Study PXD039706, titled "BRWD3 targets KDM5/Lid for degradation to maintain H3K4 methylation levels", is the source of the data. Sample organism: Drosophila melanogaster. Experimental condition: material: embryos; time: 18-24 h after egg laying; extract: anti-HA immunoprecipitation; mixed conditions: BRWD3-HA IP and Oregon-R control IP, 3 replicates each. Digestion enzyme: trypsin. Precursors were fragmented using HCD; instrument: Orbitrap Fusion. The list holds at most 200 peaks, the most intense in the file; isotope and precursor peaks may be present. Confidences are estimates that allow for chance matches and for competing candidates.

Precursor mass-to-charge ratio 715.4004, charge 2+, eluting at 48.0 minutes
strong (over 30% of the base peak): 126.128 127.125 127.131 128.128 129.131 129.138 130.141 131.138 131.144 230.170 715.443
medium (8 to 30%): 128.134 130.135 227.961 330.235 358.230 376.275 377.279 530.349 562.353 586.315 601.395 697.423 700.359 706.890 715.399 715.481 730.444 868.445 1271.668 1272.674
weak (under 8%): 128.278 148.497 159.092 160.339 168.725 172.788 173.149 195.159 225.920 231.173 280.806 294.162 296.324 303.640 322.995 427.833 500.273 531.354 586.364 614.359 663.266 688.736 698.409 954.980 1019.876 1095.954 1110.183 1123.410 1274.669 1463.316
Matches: {"[TMT6plex]-QNNNPAWK[TMT6plex]": "near certain"}
Mods: a TMT 6/10/11-plex tag on the N-terminus and a TMT 6/10/11-plex tag on K8; Chemical formula: C58[13C]8H102N16[15N]2O17; Theoretical neutral mass: 1428.7879 Da; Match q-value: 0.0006; Protein: 5'-3' exoribonuclease 2 homolog (Rat1, Q9VM71); Neutral mass: 1428.786 Da; Stretches of unproven order: P5-A6
Peak assignments: 376.275 y1 +K[TMT6plex]; 562.353 y2 +W; 730.444 y4 +PA; 358.230 b1 +[TMT6plex]-Q; 586.315 b3 +NN; 700.359 b4 +N; 868.445 b6 +PA; 330.235 a1; 706.890 p-NH3²⁺; 715.399 p²⁺; 159.092 imm W; 230.170 cleaved tag; 126.128 tag reporter; 127.125 tag reporter; 127.131 tag reporter; 128.128 tag reporter; 128.134 tag reporter; 129.131 tag reporter; 129.138 tag reporter; 130.135 tag reporter; 130.141 tag reporter; 131.138 tag reporter; 131.144 tag reporter; 231.173 cleaved tag isotope; 377.279 y1 isotope